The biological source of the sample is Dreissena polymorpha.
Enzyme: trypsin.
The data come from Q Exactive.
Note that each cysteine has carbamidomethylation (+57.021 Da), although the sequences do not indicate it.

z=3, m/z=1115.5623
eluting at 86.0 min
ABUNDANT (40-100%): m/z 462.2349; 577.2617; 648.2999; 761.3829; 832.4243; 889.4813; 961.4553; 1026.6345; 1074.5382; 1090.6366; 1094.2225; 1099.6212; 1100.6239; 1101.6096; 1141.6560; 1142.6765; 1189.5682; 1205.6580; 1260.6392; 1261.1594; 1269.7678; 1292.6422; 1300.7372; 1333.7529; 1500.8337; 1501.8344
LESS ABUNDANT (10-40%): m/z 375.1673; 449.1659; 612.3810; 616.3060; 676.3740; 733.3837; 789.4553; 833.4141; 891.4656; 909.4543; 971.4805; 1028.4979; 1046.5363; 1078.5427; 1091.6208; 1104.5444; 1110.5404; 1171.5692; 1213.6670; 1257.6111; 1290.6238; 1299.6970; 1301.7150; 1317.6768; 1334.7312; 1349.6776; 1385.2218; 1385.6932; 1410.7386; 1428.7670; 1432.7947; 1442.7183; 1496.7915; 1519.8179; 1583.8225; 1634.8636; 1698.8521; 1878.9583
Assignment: KAFDDAIAELDTLNEDSYKDSTLIM[+15.9949]QLLR
Posterior probability: 0.99
PTMs: oxidation on M25
Molecular formula: C145H234N36O52S
Mass error: +4.7 ppm
Cleavages seen: 18 of 28
Species: Dreissena polymorpha
Interpreted peaks: [(449.1659, "int(AFDD)"), (462.2349, "b4"), (577.2617, "b5"), (612.3810, "y5-CH4SO"), (648.2999, "b6"), (676.3740, "y5"), (733.3837, "a7"), (761.3829, "b7"), (789.4553, "y6"), (832.4243, "b8"), (961.4553, "b9"), (971.4805, "y16++"), (1026.6345, "y9-CH4SO"), (1074.5382, "b10"), (1078.5427, "y18++"), (1090.6366, "y9"), (1094.2225, "p-CH4SO+++"), (1141.6560, "y10-CH4SO"), (1171.5692, "b11-H2O"), (1189.5682, "b11"), (1205.6580, "y10"), (1260.6392, "y22-CH4SO++"), (1290.6238, "b12"), (1292.6422, "y22++"), (1333.7529, "y11"), (1385.6932, "b13-H2O"), (1496.7915, "y12"), (1583.8225, "y13"), (1634.8636, "y14-CH4SO"), (1698.8521, "y14")]